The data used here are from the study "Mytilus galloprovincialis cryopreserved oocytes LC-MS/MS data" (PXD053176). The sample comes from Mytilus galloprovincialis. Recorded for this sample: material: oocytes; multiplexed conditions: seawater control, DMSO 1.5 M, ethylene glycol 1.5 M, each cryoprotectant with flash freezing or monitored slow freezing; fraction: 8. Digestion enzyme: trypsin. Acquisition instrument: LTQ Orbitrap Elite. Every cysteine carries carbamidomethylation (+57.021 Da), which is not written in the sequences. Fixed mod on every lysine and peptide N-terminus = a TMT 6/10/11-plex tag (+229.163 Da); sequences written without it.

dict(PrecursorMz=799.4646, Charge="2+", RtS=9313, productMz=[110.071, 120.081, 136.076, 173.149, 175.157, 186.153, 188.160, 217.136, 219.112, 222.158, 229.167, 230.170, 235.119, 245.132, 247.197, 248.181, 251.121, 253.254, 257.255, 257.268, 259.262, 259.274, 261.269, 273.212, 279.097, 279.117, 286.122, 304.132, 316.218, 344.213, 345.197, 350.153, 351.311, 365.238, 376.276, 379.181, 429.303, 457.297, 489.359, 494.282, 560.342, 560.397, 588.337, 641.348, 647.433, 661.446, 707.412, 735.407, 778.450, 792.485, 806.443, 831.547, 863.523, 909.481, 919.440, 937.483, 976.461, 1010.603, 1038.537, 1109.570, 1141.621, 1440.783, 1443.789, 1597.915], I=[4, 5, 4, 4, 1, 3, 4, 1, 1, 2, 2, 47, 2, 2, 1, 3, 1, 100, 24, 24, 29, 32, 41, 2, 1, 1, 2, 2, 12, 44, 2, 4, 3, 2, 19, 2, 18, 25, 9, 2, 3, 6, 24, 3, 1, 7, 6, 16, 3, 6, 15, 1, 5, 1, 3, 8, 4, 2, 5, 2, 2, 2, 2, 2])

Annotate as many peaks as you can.
m/z 376.28: y1
m/z 489.36: y2
m/z 560.40: y3
m/z 661.45: y4
m/z 792.49: y5
m/z 863.52: y6
m/z 1141.62: y8
m/z 344.21: b1
m/z 457.30: b2
m/z 588.34: b3
m/z 735.41: b4
m/z 806.44: b5
m/z 937.48: b6
m/z 1038.54: b7
m/z 1109.57: b8
m/z 316.22: a1
m/z 429.30: a2
m/z 560.34: a3
m/z 707.41: a4
m/z 778.45: a5
m/z 1597.92: prec
m/z 286.12: int AMT-18
m/z 304.13: int AMT
m/z 350.15: int MFA
m/z 120.08: F immonium
m/z 230.17: intact tag

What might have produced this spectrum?
NIMFAMTAIK
Confidence: 0.99